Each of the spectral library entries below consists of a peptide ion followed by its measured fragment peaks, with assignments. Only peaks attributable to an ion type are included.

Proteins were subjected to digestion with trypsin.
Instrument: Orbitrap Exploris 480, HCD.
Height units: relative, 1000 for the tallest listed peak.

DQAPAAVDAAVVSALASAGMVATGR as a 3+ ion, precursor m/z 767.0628
159.0760   72 (int SA); 227.0662   82 (b2-NH3); 232.1417   125 (y2); 240.1349   236 (int APA); 244.0930   1000 (b2); 258.1108   77 (int DAA); 258.1438   66 (int VSA); 315.1298   664 (b3); 333.1880   185 (y3); 404.2259   259 (y4);
454.2269   67 (int PAAVD); 503.2951   194 (y5); 554.2577   94 (b6); 596.3091   85 (y13²⁺); 634.3392   152 (y6); 691.3572   951 (y7); 762.3963   395 (y8); 849.4232   798 (y9); 910.4343   237 (b10); 920.4648   603 (y10);
1009.4919   112 (b11); 1033.5457   309 (y11); 1104.5870   118 (y12); 1191.6243   281 (y13); 1272.6642   98 (y14-H2O); 1290.6868   93 (y14)
Reliability: 99%

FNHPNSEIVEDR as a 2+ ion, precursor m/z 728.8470
110.0713   346 (imm H); 112.0862   26 (imm R-NH3); 120.0808   82 (imm F); 175.1187   152 (y1); 235.1171   45 (int HP); 252.1078   24 (int NH); 290.1445   77 (y2); 371.1808   31 (a3); 381.1650   109 (b3-H2O); 382.1516   87 (b3-NH3);
399.1768   399 (b3); 419.1872   19 (y3); 501.2283   20 (y4-NH3); 518.2529   18 (y4); 529.7537   31 (y9²⁺); 530.2516   39 (y9²⁺ isotope); 589.2787   73 (y10-H2O²⁺); 589.7715   47 (y10-NH3²⁺); 598.2903   171 (y10²⁺); 614.3127   21 (y5-NH3);
631.3333   25 (y5); 655.3046   32 (y11²⁺); 719.8232   39 (precursor-H2O²⁺); 720.3309   188 (precursor-NH3²⁺); 760.3774   16 (y6); 847.4013   48 (y7); 939.4205   22 (b8); 944.4157   17 (y8-NH3); 961.4568   81 (y8); 1041.4950   31 (y9-NH3);
1058.5104   1000 (y9); 1167.5261   24 (b10)
Reliability: 99%

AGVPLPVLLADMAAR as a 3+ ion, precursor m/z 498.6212
104.0531   129 (imm M); 129.0657   96 (b2); 157.1335   68 (int LA-CO); 158.0924   50 (y1-NH3); 169.1332   245 (int VP-CO); 175.1198   158 (y1); 183.1488   556 (int PL-CO); 185.1292   58 (int LA); 187.0711   70 (int AD); 197.1283   339 (int VP);
199.1801   227 (int LL-CO); 200.1382   38 (a3); 211.1440   387 (int PL); 227.1766   126 (int LL); 228.1341   231 (b3); 246.1552   99 (y2); 300.1572   66 (int LAD); 308.1968   55 (int PLP); 310.2123   292 (int VPL); 317.1913   195 (y3);
325.1873   68 (b4); 407.2656   170 (int VPLP); 423.2981   92 (int LPVL); 438.2710   187 (b5); 448.2334   362 (y4); 494.3365   42 (int PVLLA); 520.3499   277 (int PLPVL); 528.7963   75 (y10²⁺); 535.3260   77 (b6); 563.2601   636 (y5);
633.4344   111 (int PLPVLL); 634.2930   1000 (y6); 860.4625   452 (y8); 959.5275   60 (y9); 1056.5890   344 (y10)
Reliability: 99%